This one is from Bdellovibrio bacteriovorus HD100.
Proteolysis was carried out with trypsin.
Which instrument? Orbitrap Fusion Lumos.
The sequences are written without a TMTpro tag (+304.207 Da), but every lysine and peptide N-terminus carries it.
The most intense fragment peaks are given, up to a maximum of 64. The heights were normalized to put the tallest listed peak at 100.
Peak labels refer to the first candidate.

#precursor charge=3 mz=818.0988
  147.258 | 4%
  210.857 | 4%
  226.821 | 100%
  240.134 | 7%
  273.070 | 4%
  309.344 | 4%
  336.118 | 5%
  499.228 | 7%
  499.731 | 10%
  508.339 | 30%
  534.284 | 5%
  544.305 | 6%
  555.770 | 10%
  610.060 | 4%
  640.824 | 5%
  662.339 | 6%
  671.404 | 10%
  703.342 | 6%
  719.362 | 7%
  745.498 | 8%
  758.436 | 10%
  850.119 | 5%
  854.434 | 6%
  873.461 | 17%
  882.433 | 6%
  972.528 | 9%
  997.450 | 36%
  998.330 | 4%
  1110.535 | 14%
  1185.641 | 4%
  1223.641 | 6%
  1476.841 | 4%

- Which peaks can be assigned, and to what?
    508.339 y2
  671.404 y3
  758.436 y4
  873.461 y5
  972.528 y6
  534.284 b2
  662.339 b3
  719.362 b4
  882.433 b5
  997.450 b6
  1110.535 b7
  854.434 a5
  336.118 internal GYD

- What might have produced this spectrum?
  NDQGYDILGSLVDSYGK, very high, 99%

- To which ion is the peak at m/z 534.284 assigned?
  The signal at m/z 534.284 corresponds to b2, namely the first 2 residues (ND), charge 1+.

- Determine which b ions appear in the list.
  b2, b3, b4, b5, b6 and b7.

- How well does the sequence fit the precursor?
  Using the theoretical m/z of 818.0999, one obtains an error of -1.3 ppm.